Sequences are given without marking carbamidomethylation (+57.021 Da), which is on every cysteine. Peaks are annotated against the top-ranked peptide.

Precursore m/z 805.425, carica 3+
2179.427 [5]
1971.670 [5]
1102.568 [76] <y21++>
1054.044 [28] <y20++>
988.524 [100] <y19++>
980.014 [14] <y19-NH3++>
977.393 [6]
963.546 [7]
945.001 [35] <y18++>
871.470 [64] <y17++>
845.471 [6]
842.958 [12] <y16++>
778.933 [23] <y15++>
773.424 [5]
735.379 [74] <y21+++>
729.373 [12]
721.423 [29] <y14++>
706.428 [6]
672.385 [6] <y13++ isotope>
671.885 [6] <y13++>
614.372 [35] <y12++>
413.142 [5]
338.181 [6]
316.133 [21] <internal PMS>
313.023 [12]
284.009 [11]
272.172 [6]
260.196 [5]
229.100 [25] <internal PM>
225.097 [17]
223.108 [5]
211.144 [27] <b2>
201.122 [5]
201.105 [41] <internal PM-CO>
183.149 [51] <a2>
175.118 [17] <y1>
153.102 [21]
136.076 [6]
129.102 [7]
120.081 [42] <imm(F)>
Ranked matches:
1. PLPMSFGQDVDAAVGAALVMLRR [99%]
PTMs: none
Monoisotopic mass: 2413.2610 Da
Cleavages seen: 11 of 22
Source protein: Sedoheptulokinase (SHPK, Q9UHJ6)
Protein positions: 449-471

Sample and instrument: Origin (species): Homo sapiens. Fragmentation method: HCD.